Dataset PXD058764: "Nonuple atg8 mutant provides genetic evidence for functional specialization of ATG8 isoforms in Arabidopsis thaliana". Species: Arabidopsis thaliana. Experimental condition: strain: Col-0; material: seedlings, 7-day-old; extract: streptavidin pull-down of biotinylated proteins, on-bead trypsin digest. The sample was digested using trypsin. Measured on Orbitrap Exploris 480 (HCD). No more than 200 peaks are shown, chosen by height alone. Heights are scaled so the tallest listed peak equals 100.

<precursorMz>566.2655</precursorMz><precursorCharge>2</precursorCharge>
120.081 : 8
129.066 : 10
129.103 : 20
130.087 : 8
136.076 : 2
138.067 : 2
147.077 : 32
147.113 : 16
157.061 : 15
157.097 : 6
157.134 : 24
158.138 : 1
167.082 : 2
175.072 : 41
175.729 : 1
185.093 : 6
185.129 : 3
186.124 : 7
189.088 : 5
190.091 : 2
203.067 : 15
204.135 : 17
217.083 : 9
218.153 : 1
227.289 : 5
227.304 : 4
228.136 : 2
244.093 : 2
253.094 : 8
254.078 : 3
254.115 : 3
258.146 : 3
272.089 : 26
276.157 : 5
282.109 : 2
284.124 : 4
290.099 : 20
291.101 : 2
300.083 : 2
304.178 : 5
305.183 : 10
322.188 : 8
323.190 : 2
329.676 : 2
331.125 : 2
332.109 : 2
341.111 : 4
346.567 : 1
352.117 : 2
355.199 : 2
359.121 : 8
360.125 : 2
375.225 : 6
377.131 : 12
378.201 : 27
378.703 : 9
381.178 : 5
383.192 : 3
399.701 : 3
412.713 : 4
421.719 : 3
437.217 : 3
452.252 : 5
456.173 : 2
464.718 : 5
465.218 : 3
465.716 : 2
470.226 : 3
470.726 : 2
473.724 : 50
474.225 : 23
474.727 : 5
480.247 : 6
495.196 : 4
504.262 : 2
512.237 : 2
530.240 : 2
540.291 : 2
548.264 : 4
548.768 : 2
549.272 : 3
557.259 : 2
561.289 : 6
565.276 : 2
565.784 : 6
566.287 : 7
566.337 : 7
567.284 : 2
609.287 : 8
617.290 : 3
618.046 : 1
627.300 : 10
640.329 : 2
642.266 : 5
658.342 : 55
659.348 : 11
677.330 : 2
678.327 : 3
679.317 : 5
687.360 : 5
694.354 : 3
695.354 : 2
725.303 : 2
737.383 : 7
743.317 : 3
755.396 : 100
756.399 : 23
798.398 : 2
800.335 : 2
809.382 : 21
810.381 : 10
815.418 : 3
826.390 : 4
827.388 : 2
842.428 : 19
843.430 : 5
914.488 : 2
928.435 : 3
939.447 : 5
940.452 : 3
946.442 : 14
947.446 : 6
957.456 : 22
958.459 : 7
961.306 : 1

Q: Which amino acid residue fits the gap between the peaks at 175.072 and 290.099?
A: The difference is 115.027, which corresponds to aspartate (D), residue mass 115.027.

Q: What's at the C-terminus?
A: Lysine [K].

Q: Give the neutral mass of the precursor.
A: The m/z less the proton mass (1.00728), all multiplied by 2, is 1130.516 Da.

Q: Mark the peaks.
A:
| m/z | ion |
|---|---|
| 147.113 | y1 |
| 276.157 | y2 |
| 375.225 | y3 |
| 561.289 | y5 |
| 658.342 | y6 |
| 329.676 | y6^2+ |
| 755.396 | y7 |
| 378.201 | y7^2+ |
| 842.428 | y8 |
| 421.719 | y8^2+ |
| 957.456 | y9 |
| 175.072 | b2 |
| 290.099 | b3 |
| 377.131 | b4 |
| 129.103 | y1-18 |
| 130.087 | y1-17 |
| 258.146 | y2-18 |
| 640.329 | y6-18 |
| 737.383 | y7-18 |
| 412.713 | y8-18^2+ |
| 939.447 | y9-18 |
| 470.226 | y9-18^2+ |
| 157.061 | b2-18 |
| 272.089 | b3-18 |
| 359.121 | b4-18 |
| 456.173 | b5-18 |
| 147.077 | a2 |
| 557.259 | prec-18^2+ |
| 157.097 | SP-28 internal |
| 167.082 | SP-18 internal |
| 185.093 | SP internal |
| 203.067 | SD internal |
| 284.124 | PGE internal |
| 381.178 | PPGE internal |
| 383.192 | PGEV internal |
| 480.247 | PPGEV internal |
| 512.237 | PGEVE internal |
| 609.287 | PPGEVE internal |
| 291.101 | b3 isotope |
| 360.125 | b4-18 isotope |
| 378.703 | y7^2+ isotope |
| 470.726 | y9-18^2+ isotope |
| 659.348 | y6 isotope |
| 756.399 | y7 isotope |
| 843.430 | y8 isotope |
| 940.452 | y9-18 isotope |
| 958.459 | y9 isotope |

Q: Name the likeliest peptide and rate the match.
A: SSDSPPGEVEK
Estimated confidence: high, 90%

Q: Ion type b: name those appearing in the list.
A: b2, b3 and b4.

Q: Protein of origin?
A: Uncharacterized protein (At2g31130, A0A5S9X2S9), residues 226 to 236 (other genes whose proteins hold it: 2).

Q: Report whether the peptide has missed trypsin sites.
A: Count: 0.

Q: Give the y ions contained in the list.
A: y1, y2, y3, y5, y6, y7, y8 and y9.